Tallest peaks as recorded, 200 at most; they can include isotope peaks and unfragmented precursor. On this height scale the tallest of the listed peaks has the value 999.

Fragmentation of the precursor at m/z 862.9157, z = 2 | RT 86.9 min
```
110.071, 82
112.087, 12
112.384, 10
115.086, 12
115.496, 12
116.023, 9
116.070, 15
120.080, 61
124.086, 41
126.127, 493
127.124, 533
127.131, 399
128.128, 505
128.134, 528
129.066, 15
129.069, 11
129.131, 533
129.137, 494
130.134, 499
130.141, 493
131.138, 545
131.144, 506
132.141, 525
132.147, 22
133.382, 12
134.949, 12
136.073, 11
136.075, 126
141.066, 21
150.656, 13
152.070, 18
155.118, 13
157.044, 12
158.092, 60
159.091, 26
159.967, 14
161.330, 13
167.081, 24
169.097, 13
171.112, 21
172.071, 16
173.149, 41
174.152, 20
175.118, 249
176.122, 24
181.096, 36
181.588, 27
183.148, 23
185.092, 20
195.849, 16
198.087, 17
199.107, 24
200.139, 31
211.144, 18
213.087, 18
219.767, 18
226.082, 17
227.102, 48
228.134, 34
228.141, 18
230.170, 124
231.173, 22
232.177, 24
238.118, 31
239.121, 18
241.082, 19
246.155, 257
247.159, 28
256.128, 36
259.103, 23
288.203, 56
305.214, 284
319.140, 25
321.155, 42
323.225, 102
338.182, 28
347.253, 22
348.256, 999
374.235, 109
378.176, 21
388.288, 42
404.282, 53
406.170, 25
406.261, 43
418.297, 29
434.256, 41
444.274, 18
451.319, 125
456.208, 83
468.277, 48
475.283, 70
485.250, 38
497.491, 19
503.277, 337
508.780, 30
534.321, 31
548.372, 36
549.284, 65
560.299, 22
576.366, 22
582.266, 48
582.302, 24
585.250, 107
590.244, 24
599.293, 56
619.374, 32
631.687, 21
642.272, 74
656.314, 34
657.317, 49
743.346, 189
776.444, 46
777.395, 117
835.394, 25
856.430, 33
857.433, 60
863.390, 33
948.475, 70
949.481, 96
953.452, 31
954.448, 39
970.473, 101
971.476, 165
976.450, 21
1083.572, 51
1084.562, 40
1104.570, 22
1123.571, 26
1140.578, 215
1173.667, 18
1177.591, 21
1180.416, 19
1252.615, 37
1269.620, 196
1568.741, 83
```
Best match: [TMTpro]-C[Trioxidation]EGINISGNFYR (confidence 90%)
Chemical formula: C67[13C]7H114N18[15N]2O25S | Mass error: +0.5 ppm | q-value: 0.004 | Neutral mass: 1723.817 Da
Interpreted peaks: 112.087: immonium R-NH3, 120.080: immonium F, 126.127: tag reporter, 127.124: tag reporter, 127.131: tag reporter, 128.128: tag reporter, 128.134: tag reporter, 129.131: tag reporter, 129.137: tag reporter, 130.134: tag reporter, 130.141: tag reporter, 131.138: tag reporter, 131.144: tag reporter, 132.141: tag reporter, 132.147: tag reporter, 136.075: immonium Y, 158.092: y1-NH3, 175.118: y1, 176.122: y1 isotope, 259.103: int(SGN), 305.214: whole tag, 319.140: int(GNF), 321.155: y2-NH3, 338.182: y2, 406.170: int(SGNF), 456.208: b1, 485.250: y3, 582.266: y4-NH3, 585.250: b2, 599.293: y4, 642.272: b3, 656.314: y5, 743.346: y6, 856.430: y7, 953.452: y8-NH3, 970.473: y8, 1140.578: y10, 1269.620: y11

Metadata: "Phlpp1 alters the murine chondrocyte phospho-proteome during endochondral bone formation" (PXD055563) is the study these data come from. This one is from Mus musculus. Enzyme: trypsin. Data were collected on Orbitrap Fusion Lumos.